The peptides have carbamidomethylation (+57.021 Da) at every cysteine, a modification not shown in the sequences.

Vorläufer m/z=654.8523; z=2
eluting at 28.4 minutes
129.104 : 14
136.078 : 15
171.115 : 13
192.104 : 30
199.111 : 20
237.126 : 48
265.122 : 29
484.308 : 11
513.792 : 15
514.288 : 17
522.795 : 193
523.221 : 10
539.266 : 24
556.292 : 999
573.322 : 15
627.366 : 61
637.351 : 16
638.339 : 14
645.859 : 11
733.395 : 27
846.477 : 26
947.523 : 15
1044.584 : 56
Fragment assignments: 733.40 y6, 846.48 y7 +L, 947.52 y8 +T, 1044.58 y9 +P, 522.80 y9^2+, 573.32 y10^2+ +T, 265.12 b2 +YT, 129.10 y1-18, 513.79 y9-18^2+, 237.13 a2, 136.08 imm(Y)
Best candidate: YTPTLTENNKK
Estimated probability: 0.99
Other contenders: none in contention
Molecular formula: C57H93N15O20; Theoretical neutral mass: 1307.6721 Da; Precursor error: +13.7 ppm; Bonds covered: 5 of 10; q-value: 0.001; Source protein: Rqc2 homolog RqcH (rqcH, A0AAW9JNA7); Protein positions: 239-249; Protein's organism: Carnobacterium maltaromaticum; Order not shown by the fragments: T6-K11

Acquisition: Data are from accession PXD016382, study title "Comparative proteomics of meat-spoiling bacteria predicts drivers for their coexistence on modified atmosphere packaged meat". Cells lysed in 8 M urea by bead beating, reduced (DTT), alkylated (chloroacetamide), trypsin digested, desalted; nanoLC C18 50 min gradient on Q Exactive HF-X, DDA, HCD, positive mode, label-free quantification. Digestion protease: trypsin. Fragment spectra were generated by HCD and measured on Q Exactive HF-X.